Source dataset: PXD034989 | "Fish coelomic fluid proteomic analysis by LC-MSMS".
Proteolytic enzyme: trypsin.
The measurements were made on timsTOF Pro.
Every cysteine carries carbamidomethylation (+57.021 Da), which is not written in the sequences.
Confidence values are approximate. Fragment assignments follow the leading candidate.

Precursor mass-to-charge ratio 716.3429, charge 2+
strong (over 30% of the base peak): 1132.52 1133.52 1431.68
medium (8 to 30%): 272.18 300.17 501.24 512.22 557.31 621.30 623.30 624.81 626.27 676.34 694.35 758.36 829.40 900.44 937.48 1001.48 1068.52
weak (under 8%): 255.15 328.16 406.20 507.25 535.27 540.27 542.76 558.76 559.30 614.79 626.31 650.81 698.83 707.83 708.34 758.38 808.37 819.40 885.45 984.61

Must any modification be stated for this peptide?
Modified: yes (oxidation on M10).

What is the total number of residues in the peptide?
Length: 12 residues.

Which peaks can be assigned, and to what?
a2: 272.18
b2: 300.17
b7++: 406.20
y9++: 501.24
y4: 507.25
y11-NH3++: 614.79
y5: 621.30
y11++: 623.30
y6-CH4SO: 694.35
precursor-NH3++: 707.83
precursor-NH3++ isotope: 708.34
y6: 758.36
y7: 829.40
y8: 900.44
y9-CH4SO: 937.48
y9: 1001.48
y10-CH4SO: 1068.52
y10: 1132.52
precursor: 1431.68

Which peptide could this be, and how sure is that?
* WIMTAAHNVM[Oxidation]NK, very high

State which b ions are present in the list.
b2 and b7.

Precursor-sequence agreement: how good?
The m/z should be 716.3472 in theory, so the error is -6.0 ppm.

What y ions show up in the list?
y4, y5, y6, y7, y8, y9, y10 and y11.

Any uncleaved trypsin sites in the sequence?
None were missed.